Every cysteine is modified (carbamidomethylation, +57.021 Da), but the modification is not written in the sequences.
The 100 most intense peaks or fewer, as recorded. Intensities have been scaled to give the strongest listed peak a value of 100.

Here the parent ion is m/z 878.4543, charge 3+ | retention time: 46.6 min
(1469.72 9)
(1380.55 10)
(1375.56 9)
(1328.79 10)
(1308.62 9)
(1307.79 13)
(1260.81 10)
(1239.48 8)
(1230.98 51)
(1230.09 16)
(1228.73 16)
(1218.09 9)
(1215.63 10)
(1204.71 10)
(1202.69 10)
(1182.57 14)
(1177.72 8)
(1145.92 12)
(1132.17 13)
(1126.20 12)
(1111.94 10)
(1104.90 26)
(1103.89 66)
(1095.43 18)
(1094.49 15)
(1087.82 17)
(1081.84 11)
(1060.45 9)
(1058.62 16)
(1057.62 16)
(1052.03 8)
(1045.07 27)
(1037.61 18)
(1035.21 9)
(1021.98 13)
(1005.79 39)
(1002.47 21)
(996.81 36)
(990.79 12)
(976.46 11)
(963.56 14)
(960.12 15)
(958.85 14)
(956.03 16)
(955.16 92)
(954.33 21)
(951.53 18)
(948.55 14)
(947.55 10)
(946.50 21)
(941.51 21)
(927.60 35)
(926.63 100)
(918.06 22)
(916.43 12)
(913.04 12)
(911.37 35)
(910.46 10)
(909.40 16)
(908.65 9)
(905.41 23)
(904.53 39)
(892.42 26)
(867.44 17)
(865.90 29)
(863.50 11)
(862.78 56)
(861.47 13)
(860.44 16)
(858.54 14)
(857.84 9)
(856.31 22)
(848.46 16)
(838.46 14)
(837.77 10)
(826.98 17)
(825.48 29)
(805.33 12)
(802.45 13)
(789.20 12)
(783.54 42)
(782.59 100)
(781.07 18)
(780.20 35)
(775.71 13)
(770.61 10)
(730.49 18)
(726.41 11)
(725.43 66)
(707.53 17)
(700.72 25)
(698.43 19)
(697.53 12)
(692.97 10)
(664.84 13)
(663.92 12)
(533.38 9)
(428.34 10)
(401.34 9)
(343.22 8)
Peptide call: HNPGGPSSAVPLVLSYFQGPEAGPVR
Assignment confidence: good
Modifications: none
Precursor error: +0.5 ppm
Backbone bonds with an ion: 10 of 25
Protein: Retinol-binding protein 3 (Rbp3, G3V8Q4)
Organism: Rattus norvegicus
Neutral mass: 2632.341 Da
Order taken from the database: H1-P6, S7-A9, P11-L14, S15-Y16, P20-A22, P24-R26
Fragment assignments:
428.34	y4
663.92	b14++
707.53	b15++ or y7-H2O
725.43	y7
726.41	y7 iso1
780.20	b16-H2O++
782.59	y8
783.54	y8 iso1
789.20	b16++
805.33	b9
862.78	b17++
904.53	b10
905.41	b10 iso1
926.63	b18++
955.16	b19++
1037.61	y20++
1057.62	y10
1103.89	b22++
1132.17	b23++
1202.69	y11-H2O
1307.79	y12
1308.62	y12 iso1

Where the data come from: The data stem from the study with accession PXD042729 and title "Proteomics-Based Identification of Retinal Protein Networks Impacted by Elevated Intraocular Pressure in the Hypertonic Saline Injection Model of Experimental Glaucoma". The specimen is from Rattus norvegicus. Sample details: strain: Brown Norway; material: retina. The digesting enzyme was trypsin. Instrument: LTQ Orbitrap Velos. Fragment m/z values are accurate only to about 0.5.